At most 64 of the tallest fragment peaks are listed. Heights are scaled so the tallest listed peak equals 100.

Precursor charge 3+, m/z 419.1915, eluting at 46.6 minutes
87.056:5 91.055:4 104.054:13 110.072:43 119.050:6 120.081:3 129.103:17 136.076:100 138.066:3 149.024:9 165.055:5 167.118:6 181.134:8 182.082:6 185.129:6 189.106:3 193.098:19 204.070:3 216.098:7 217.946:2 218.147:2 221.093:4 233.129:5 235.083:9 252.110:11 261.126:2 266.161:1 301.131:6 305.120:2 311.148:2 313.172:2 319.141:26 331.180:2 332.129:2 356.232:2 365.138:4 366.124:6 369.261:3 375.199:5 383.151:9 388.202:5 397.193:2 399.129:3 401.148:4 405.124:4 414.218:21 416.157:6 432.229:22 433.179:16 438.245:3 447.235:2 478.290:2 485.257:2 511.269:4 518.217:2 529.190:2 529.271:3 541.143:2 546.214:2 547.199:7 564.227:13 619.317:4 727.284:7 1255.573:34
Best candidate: KMATPYMNHY
Certainty: 99%
Theoretical neutral mass: 1254.5525 Da
Error: +0.1 ppm
Backbone bonds with an ion: 7 of 9
From protein: Zinc finger protein 280C (ZNF280C, Q8ND82)
Location: 452-461
Organism: Homo sapiens
Precursor neutral mass: 1254.553 Da
Stretches of unproven order: K1-A3
Peak labels: 136.076: immonium Y; 110.072: immonium H; 319.141: y2+; 432.229: b4+; 414.218: b4-H2O+; 433.179: y3+; 564.227: y4+; 104.054: immonium M; 252.110: NH internal; 383.151: MNH internal; 727.284: y5+; 547.199: y4-NH3+; 182.082: y1+; 301.131: y2-H2O+; 416.157: y3-NH3+; 87.056: immonium N; 233.129: PY-CO internal; 511.269: b5-H2O+; 313.172: b3-H2O+; 261.126: PY internal; 546.214: y4-H2O+; 331.180: b3+

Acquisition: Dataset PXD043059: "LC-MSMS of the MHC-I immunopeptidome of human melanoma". Material from Homo sapiens was analysed. Tissue or cell lysis in CHAPS buffer, MHC I immunoprecipitation with W6/32 antibody beads, acid elution, C18 stage-tip peptide isolation; nanoLC-MS/MS on Orbitrap (Q Exactive HF / HF-X), positive mode, data-dependent acquisition. The sample: extract: MHC class I immunoprecipitated peptides. Digestion enzyme: none used.